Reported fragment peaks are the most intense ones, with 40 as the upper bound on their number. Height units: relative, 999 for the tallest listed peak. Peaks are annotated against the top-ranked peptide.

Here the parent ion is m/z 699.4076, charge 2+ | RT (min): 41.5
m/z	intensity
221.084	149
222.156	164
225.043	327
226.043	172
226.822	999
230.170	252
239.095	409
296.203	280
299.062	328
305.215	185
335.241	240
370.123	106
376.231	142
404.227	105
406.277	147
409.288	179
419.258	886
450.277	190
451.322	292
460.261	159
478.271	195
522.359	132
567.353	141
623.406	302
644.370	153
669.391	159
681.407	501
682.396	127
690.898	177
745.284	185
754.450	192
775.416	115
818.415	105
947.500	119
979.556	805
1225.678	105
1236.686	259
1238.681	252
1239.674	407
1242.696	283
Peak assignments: 305.215 intact tag, 419.258 b1, 451.322 y1, 522.359 y2, 623.406 y3, 644.370 b3, 690.898 p-NH3++, 754.450 y4, 775.416 b4, 947.500 b6, 979.556 y6
Putative peptide: [TMTpro]-NPQMTAK[TMTpro]
How sure: 98%
Formula: C48[13C]14H106N12[15N]4O17S; Bonds covered: 5 of 6; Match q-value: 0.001; From protein: UspA domain-containing protein (Bd3819, Q6MGV2); Position in protein: 66-72; Protein's organism: Bdellovibrio bacteriovorus; Precursor neutral mass: 1396.801 Da; Order taken from the database: P2-Q3

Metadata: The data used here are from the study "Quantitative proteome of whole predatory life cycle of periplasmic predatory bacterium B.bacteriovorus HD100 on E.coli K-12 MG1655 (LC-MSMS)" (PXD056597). This one is from Bdellovibrio bacteriovorus HD100. Conditions of this sample: strain: HD100 and K-12 MG1655; material: cell pellet; genotype: wild type; medium: Ca/HEPES buffer. The sample was digested using trypsin. Instrument = Orbitrap Fusion Lumos.